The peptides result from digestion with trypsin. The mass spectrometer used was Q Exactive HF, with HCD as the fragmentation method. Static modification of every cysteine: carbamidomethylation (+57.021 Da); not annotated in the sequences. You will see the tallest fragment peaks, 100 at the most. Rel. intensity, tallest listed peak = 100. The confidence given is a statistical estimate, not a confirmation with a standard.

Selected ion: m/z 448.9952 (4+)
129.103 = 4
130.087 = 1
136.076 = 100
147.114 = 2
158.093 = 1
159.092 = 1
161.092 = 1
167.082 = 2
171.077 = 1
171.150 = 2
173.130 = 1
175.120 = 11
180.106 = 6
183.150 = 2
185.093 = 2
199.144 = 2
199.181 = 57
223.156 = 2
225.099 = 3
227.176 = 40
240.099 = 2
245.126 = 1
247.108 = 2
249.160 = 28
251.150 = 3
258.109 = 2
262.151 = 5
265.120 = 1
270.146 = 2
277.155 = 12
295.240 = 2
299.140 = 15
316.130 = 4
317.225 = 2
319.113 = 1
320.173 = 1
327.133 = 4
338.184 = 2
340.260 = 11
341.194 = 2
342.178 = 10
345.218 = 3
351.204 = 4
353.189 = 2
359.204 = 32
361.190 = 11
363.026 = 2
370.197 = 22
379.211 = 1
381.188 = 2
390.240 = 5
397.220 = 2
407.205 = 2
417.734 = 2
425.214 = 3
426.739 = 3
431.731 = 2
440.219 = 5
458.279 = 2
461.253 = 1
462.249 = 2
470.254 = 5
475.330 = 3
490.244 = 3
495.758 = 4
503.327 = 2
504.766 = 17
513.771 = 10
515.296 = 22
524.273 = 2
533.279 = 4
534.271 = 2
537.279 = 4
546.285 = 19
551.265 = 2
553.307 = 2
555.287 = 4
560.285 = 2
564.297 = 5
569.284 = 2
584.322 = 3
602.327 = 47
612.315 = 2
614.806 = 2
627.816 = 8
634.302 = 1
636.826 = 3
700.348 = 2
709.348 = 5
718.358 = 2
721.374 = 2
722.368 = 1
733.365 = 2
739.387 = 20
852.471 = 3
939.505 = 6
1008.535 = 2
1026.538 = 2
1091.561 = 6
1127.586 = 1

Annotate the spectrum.
136.08 imm Y, 158.09 y1-NH3, 167.08 PS-H2O internal, 175.12 y1, 180.11 y3^2, 185.09 PS internal, 199.18 a2, 223.16 LH-CO internal, 225.10 HS internal, 227.18 b2, 245.13 y2-NH3, 247.11 YT-H2O internal, 249.16 IY-CO internal, 251.15 LH internal, 262.15 y2, 265.12 YT internal, 277.16 IY internal, 299.14 YY-CO internal, 320.17 SLH-H2O internal, 327.13 YY internal, 338.18 SLH internal, 340.26 b3, 341.19 y3-H2O, 342.18 y3-NH3, 359.20 y3, 361.19 y7-H2O^2, 370.20 y7^2, 381.19 HSGV internal, 390.24 LIY internal, 417.73 y8-H2O^2, 425.21 SSLH internal, 426.74 y8^2, 440.22 IYY internal, 461.25 y9-H2O^2, 470.25 y9^2, 475.33 a4, 503.33 b4, 504.77 y10-H2O^2, 513.77 y10^2, 515.30 y5, 553.31 LIYY internal, 555.29 y11-H2O^2, 564.30 y11^2, 584.32 y6-H2O, 602.33 y6, 636.83 y12-H2O^2, 718.36 y13-H2O^2, 721.37 y7-H2O, 739.39 y7, 852.47 y8, 939.51 y9, 1026.54 y10, 1127.59 y11

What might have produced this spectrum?
LLIYYTSSLHSGVPSR (very strong)

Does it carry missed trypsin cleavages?
Zero.

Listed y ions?
y1, y2, y3, y5, y6, y7, y8, y9, y10 and y11.

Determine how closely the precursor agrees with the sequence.
m/z calculated: 448.9953. Resulting error: -0.1 ppm.

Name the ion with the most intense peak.
The signal at m/z 136.076 is annotated imm Y: the immonium ion of tyrosine.